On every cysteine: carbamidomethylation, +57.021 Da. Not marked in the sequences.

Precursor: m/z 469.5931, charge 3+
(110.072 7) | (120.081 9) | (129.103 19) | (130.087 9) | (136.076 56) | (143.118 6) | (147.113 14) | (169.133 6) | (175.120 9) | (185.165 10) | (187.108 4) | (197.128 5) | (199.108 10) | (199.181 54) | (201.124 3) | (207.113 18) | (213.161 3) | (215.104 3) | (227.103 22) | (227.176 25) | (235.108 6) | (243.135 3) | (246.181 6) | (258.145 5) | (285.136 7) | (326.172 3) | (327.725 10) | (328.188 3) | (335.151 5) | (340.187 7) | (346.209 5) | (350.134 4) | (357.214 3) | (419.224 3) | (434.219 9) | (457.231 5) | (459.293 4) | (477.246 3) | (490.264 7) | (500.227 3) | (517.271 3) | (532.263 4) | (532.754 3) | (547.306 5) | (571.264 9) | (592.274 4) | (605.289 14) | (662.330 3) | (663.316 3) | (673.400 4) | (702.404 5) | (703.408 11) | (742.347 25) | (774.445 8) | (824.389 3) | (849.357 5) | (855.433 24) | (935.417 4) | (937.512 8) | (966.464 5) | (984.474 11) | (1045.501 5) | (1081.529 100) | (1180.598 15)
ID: IIVPELHDASGQK, confident, 99%
PTMs: none | Calculated mass: 1405.7565 Da | Matched intensity: 62% | Cleavages seen: 9 of 12 | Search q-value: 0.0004 | Measured neutral mass: 1405.757 Da | Peptide ends: one end was not made by the enzyme
Peak labels:
(110.072 7) Imm-H | (120.081 9) ? | (129.103 19) y_1-H2O | (130.087 9) y_1-NH3 | (136.076 56) ? | (143.118 6) ? | (147.113 14) y_1 | (169.133 6) int VP-CO | (175.120 9) ? | (185.165 10) int IV-CO | (187.108 4) ? | (197.128 5) int VP | (199.108 10) int PE-CO | (199.181 54) a_2 | (201.124 3) ? | (207.113 18) ? | (213.161 3) int IV | (215.104 3) ? | (227.103 22) int PE | (227.176 25) b_2 | (235.108 6) ? | (243.135 3) int EL | (246.181 6) ? | (258.145 5) y_2-NH3 | (285.136 7) ? | (326.172 3) int VPE | (327.725 10) ? | (328.188 3) ? | (335.151 5) ? | (340.187 7) int PEL | (346.209 5) ? | (350.134 4) ? | (357.214 3) ? | (419.224 3) y_4 | (434.219 9) ? | (457.231 5) ? | (459.293 4) ? | (477.246 3) int PELH | (490.264 7) y_5 | (500.227 3) ? | (517.271 3) ? | (532.263 4) y_10-H2O²⁺ | (532.754 3) y_10-NH3²⁺ | (547.306 5) ? | (571.264 9) ? | (592.274 4) int PELHD | (605.289 14) y_6 | (662.330 3) ? | (663.316 3) ? | (673.400 4) ? | (702.404 5) ? | (703.408 11) ? | (742.347 25) y_7 | (774.445 8) ? | (824.389 3) ? | (849.357 5) ? | (855.433 24) y_8 | (935.417 4) ? | (937.512 8) ? | (966.464 5) y_9-H2O | (984.474 11) y_9 | (1045.501 5) ? | (1081.529 100) y_10 | (1180.598 15) y_11

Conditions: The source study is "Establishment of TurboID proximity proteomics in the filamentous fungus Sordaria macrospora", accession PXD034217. Sample: Sordaria macrospora. Sample details: material: mycelium; medium: Sordaria Westergaard's medium with 50 nM biotin and 40 mg/L arginine; time: 4 days growth; treatment: biotin boost 10 µM, 30 min; extract: biotin affinity purification (Strep-Tactin). The enzyme used for digestion was trypsin. MS/MS acquired on Q Exactive HF. Processing: isotope clusters collapsed and converted to charge 1; other peaks left as measured.